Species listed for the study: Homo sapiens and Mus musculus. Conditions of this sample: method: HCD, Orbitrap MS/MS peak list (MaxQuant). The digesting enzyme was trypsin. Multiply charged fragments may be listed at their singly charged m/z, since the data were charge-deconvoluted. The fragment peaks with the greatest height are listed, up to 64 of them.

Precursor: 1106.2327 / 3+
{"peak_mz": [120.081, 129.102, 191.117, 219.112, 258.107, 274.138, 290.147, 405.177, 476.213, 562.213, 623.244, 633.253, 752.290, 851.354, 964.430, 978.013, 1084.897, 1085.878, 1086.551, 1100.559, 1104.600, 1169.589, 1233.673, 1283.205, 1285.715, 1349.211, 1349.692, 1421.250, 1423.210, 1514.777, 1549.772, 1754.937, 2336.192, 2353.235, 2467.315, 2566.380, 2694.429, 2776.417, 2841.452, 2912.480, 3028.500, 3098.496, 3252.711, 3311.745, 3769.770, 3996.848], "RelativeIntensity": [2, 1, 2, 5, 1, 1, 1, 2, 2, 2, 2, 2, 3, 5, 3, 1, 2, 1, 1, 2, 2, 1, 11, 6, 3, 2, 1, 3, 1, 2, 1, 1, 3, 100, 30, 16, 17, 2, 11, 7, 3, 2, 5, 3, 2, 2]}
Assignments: 1285.715 = y_11 | 1754.937 = y_16 | 978.013 = y_18++ | 2353.235 = y_22 | 1233.673 = y_23++ | 1283.205 = y_24++ | 2694.429 = y_25 | 2841.452 = y_26 | 1421.250 = y_26++ | 2912.480 = y_27 | 1549.772 = y_29++ | 219.112 = b_2 | 290.147 = b_3 | 405.177 = b_4 | 476.213 = b_5 | 623.244 = b_6 | 752.290 = b_7 | 851.354 = b_8 | 964.430 = b_9 | 3028.500 = b_29 | 1514.777 = b_29++ | 2336.192 = y_22-NH3 | 191.117 = a_2 | 1084.897 = precursor-CH4SO+++ | 1100.559 = precursor-NH3+++ | 258.107 = int. ADA | 120.081 = Imm-F
Top hit: AFADAM[Oxidation]EVIPSTLAENAGLNPISTVTELRNR (very likely)
Modified residues: oxidation on M6
Monoisotopic mass: 3315.6769 Da
Mass error: -0.2 ppm
Share of listed intensity explained: 72%
Backbone bonds with an ion: 12 of 30
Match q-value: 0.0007
Neutral mass: 3315.676 Da